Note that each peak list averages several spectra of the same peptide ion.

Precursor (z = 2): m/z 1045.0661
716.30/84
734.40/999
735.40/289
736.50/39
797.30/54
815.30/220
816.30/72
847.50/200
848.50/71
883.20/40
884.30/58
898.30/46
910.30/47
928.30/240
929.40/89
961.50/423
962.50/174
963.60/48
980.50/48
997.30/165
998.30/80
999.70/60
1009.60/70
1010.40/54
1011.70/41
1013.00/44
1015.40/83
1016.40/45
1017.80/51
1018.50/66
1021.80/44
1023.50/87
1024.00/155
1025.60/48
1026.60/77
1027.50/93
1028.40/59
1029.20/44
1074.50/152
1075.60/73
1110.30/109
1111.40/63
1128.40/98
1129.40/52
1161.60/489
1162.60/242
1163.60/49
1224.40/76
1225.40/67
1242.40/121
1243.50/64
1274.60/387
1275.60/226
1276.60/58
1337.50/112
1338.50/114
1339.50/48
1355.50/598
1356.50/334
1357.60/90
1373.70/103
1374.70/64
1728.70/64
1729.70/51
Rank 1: IC[Carbamidomethyl]DVDLVISLNIPFETLK (confidence 90%)
Modifications: carbamidomethylation on C2; Formula: C95H157N21O29S; Intensity explained: 82%; Cleavages seen: 8 of 17; Protein: Adenylate kinase 4, mitochondrial (Ak4, Q9WUS0); Protein positions: 103-120; Species: Rattus norvegicus; Order not fixed by the main ion series: I1-L6, P13-E15, T16-K18
Annotated peaks: y6 734.40 | b12 1355.50 | y10 1161.60 | y8 961.50 | y11 1274.60 | b12 M+1 1356.50 | y6 M+1 735.40 | y10 M+1 1162.60 | b8 928.30 | y11 M+1 1275.60 | b7 815.30 | y7 847.50 | y8 M+1 962.50 | b9-H2O 997.30 | y9 1074.50 | b11 1242.40 | b12-NH3 1338.50 | b12-H2O 1337.50 | b10-H2O 1110.30 | y12 1373.70 | b10 1128.40 | b8 M+1 929.40 | b6 716.30 | b9 1015.40 | b9-H2O M+1 998.30 | b11-H2O 1224.40 | y9 M+1 1075.60 | b7 M+1 816.30 | y7 M+1 848.50 | y12 M+1 1374.70 | b15 1728.70 | b11 M+1 1243.50 | b10-H2O M+1 1111.40 | b7-H2O 797.30 | b10 M+1 1129.40 | b15 M+1 1729.70 | b12-NH3 M+1 1339.50 | b8-H2O 910.30 | b9 M+1 1016.40

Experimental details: Sample source (organism): Rattus norvegicus. Note that fragmentation was by CID. MS2 resolution: low (0.5 m/z tolerance).